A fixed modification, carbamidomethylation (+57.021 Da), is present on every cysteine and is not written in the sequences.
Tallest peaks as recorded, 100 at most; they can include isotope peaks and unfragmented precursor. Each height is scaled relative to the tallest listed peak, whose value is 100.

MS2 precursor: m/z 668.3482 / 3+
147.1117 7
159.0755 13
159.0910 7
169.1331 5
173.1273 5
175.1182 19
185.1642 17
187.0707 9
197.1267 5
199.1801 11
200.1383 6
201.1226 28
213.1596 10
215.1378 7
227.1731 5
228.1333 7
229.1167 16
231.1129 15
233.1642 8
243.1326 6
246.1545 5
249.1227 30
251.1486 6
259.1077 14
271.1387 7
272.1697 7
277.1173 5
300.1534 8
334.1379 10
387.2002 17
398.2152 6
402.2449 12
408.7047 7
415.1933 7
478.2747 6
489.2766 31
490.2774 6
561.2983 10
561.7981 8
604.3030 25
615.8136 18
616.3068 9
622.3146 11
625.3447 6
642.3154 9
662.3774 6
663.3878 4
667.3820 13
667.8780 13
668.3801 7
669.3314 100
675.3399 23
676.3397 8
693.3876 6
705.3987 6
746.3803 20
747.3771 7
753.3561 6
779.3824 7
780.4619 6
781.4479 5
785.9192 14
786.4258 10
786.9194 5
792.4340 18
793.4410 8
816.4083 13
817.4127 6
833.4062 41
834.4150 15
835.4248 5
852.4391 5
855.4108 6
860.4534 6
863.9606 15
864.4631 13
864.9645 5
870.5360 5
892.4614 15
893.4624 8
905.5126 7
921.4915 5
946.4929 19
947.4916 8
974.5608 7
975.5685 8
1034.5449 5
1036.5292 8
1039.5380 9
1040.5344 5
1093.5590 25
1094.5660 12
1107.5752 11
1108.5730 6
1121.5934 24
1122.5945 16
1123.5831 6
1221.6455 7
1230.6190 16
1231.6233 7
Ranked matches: {"EFGVNLLHFLSAADSGVAR": 0.99}
Mods: none; Formula: C90H139N25O27; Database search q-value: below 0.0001
Annotation:
y1 175.1182
y2 246.1545
y4 402.2449
y5 489.2766
y6 604.3030
y7 675.3399
y8 746.3803
y9 833.4062
y10 946.4929
y11 1093.5590
y12 1230.6190
y12^2+ 615.8136
y15^2+ 785.9192
y17^2+ 863.9606
b2 277.1173
b3 334.1379
b2-18 259.1077
b4-18 415.1933
b8-18 892.4614
b9-18 1039.5380
a2 249.1227
SA internal 159.0755
LS-28 internal 173.1273
AD internal 187.0707
LL-28 internal 199.1801
NL-28 internal 200.1383
LS internal 201.1226
LL internal 227.1731
NL internal 228.1333
LH internal 251.1486
GVN internal 271.1387
LHF internal 398.2152
NLLH internal 478.2747
y5 M+1 490.2774
y7 M+1 676.3397
y8 M+1 747.3771
y15^2+ M+1 786.4258
y9 M+1 834.4150
y9 M+2 835.4248
y17^2+ M+1 864.4631
y17^2+ M+2 864.9645
b8-18 M+1 893.4624
y10 M+1 947.4916
b9-18 M+1 1040.5344
y11 M+1 1094.5660
y12 M+1 1231.6233

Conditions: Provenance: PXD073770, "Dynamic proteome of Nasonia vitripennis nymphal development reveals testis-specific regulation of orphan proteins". Species sampled: Nasonia vitripennis. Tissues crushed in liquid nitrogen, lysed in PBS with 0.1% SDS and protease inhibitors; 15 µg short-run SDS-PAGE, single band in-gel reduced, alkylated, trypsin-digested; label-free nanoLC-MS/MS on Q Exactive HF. Digestion: trypsin. The mass spectrometer used for acquisition was Q Exactive HF.